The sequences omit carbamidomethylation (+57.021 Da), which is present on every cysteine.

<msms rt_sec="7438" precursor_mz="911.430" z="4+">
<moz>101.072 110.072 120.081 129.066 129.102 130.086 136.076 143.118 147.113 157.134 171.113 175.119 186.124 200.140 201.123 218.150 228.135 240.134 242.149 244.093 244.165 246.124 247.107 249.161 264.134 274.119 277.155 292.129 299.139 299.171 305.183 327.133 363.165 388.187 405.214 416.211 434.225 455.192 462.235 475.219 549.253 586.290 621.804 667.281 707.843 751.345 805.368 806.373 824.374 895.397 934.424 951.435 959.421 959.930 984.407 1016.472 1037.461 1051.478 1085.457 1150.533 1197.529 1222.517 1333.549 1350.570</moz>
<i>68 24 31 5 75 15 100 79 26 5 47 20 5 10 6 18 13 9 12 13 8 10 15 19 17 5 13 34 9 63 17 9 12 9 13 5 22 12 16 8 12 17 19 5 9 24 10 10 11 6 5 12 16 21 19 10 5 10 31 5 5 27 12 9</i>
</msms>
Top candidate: AVQYLSSQDEKYQAIGAYYIQHTCFQDESAK isolated at M+1
Reliability: probable
Lower-ranked matches: nothing close
Mods: only the fixed ones | Calculated mass: 3640.6780 Da | Residues the ladder does not order: A1-V2, L5-Q13, A14-I15, G16-A17, Y18-I20, F25-Q26
Annotation:
101.072 Imm-Q
110.072 Imm-H
120.081 Imm-F
129.066 int. GA
129.102 y1-18
130.086 y1-17
136.076 Imm-Y
143.118 a2
147.113 y1
171.113 b2
200.140 y2-18
201.123 y2-17
218.150 y2
228.135 int. VQ
242.149 int. IQ
244.093 int. QD
249.161 int. YL-28
264.134 int. QY-28
277.155 int. YL
292.129 int. QY
299.139 int. YY-28
299.171 b3
305.183 y3
327.133 int. YY
363.165 int. YQA
405.214 int. QYL
416.211 y4-18
434.225 y4
455.192 int. GAYY
462.235 b4
549.253 y5
667.281 y11-17(2+)
824.374 y7
895.397 y14(2+)
959.421 y16(2+)
959.930 y16(2+) isotope
984.407 y8
1051.478 y18(2+)
1085.457 y9
1222.517 y10
1333.549 y11-17
1350.570 y11

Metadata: The sample under study is from Homo sapiens. Recorded for this sample: material: peripheral blood mononuclear cells; treatment: inflammatory stimulation; extract: nuclear proteins; method: Q Exactive LC-MS/MS. Protease for the digest: trypsin. Precursors were fragmented using HCD.